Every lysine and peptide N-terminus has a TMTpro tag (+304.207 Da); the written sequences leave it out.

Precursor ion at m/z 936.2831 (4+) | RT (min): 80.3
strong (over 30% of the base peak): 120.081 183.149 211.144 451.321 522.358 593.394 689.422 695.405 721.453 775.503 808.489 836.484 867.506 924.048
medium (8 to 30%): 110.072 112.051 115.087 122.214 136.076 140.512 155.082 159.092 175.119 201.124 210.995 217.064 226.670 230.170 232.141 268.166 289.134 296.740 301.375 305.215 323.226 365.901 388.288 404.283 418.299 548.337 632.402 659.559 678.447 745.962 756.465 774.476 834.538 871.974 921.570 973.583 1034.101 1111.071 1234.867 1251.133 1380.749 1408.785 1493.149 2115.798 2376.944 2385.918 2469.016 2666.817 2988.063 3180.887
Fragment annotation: tag ion 305.215 | b1 404.283 | y1 451.321 | y2 522.358 | y3 593.394 | b6(2+) 632.402 | b7(2+) 689.422 | y4 721.453 | b8(2+) 745.962 | b9(2+) 774.476 | y5 834.538 | b11(2+) 867.506 | b12(2+) 924.048 | b13(2+) 973.583
Top hit: VKAEVQNLGGELVVSGVDSAM[+15.9949]SLIQAAK 90%
Mods: oxidation on M21; Formula: C145[13C]21H284N36[15N]6O51S; Calculated mass: 3741.1168 Da; Error: -3.6 ppm; Matched intensity: 35%; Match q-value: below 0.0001; From protein: Catenin alpha-1 (CTNNA1, P35221); Protein positions: 796-823; Organism: Homo sapiens; Precursor neutral mass: 3741.103 Da

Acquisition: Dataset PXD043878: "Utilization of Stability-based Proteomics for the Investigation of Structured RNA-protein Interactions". Sample: Homo sapiens. Recorded for this sample: strain: LNCaP; material: nuclear lysate. Proteolysis was carried out with trypsin. Peptides were fragmented with HCD and the spectra were recorded on Orbitrap Exploris 480.